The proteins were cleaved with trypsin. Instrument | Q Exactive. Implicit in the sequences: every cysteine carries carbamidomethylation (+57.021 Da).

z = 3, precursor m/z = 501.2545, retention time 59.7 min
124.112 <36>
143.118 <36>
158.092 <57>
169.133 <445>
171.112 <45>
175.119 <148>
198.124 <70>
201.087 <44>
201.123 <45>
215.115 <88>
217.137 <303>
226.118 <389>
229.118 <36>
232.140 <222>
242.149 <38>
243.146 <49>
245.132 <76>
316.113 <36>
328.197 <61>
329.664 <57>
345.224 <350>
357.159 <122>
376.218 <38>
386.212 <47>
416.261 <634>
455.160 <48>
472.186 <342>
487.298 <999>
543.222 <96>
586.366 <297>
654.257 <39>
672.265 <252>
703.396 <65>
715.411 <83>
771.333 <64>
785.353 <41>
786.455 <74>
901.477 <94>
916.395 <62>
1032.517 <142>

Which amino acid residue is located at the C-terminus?
The residue is arginine (R).

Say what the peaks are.
175.119: y1, 232.140: y2, 345.224: y3, 416.261: y4, 487.298: y5, 586.366: y6, 715.411: y7, 901.477: y9, 1032.517: y10, 245.132: b2, 916.395: b8, 158.092: y1-NH3, 215.115: y2-NH3, 328.197: y3-NH3, 217.137: a2, 143.118: int. VA-CO, 171.112: int. VA, 198.124: int. PQ-CO, 201.087: int. AE, 201.123: int. EV-CO, 226.118: int. PQ, 229.118: int. EV, 242.149: int. VAA, 316.113: int. DAE, 357.159: int. MPQ, 472.186: int. PQMD, 543.222: int. PQMDA, 672.265: int. PQMDAE

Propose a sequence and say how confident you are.
1) LMPQMDAEVAALGR (prob. 99%)

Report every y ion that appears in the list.
y1, y2, y3, y4, y5, y6, y7, y9 and y10.

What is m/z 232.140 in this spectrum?
The peak at m/z 232.140 is assigned to y2, which represents the last 2 residues (GR), charge 1+.

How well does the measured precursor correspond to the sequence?
Theoretical m/z = 501.2549, thus error = -0.8 ppm.

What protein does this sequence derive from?
Short chain dehydrogenase (ERS007703_04271, A0A0U0SJF0), residues 285 to 298; it is shared, with other genes numbering 7.